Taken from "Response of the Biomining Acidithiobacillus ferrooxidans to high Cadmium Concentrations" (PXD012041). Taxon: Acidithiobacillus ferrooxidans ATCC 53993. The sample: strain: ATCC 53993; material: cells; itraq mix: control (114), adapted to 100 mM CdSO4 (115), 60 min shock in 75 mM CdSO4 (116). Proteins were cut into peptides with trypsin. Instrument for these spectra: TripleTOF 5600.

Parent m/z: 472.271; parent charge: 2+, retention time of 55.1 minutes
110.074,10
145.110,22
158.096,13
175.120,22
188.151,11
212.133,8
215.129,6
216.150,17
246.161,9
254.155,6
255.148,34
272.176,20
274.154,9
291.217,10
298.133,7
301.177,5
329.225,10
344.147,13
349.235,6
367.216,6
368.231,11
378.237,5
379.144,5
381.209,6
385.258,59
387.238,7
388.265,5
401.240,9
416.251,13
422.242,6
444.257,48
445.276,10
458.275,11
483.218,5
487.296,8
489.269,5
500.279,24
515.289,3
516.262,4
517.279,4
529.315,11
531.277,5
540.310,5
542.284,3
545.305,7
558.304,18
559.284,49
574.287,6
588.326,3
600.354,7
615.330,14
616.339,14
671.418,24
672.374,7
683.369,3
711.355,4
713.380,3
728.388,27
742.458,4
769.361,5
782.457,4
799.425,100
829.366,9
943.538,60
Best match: (itraq4)-ALDDLPR
Est. probability: 99%
Mods: an iTRAQ 4-plex tag on the N-terminus
Calculated mass: 942.5256 Da
Share of listed intensity explained: 50%
Cleavages seen: 6 of 6
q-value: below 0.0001
Peak labels:
145.110 intact tag
175.120 y1
188.151 a1
216.150 b1
255.148 y2-NH3
272.176 y2
329.225 b2
344.147 internal LDD
368.231 y3-NH3
385.258 y3
444.257 b3
500.279 y4
559.284 b4
672.374 b5
711.355 y6-NH3
728.388 y6
943.538 parent